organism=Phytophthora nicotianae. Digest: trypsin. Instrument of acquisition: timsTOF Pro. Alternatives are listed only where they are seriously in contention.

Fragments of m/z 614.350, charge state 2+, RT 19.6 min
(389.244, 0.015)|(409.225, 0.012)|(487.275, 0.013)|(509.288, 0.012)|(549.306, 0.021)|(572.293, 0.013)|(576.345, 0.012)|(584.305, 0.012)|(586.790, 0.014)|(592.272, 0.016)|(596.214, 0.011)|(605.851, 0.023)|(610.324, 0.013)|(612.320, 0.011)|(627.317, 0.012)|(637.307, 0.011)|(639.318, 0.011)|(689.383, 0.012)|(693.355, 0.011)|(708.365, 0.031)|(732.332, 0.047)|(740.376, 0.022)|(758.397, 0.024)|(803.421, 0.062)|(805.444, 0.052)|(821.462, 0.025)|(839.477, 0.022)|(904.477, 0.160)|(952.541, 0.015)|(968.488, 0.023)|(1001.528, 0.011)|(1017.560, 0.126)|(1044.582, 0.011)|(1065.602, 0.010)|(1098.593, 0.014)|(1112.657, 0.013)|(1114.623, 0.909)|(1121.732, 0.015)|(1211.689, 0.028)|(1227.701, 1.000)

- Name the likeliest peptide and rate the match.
  1. IPLTNNSVIEK 0.99

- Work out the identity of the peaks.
  389.244: y3
689.383: y6
803.421: y7
904.477: y8
1017.560: y9
509.288: y9²⁺
1114.623: y10
839.477: b8
952.541: b9
549.306: y10-NH3²⁺
821.462: b8-H2O
1227.701: precursor

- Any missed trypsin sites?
  Missed sites: 0.

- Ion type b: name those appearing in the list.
  b8 and b9.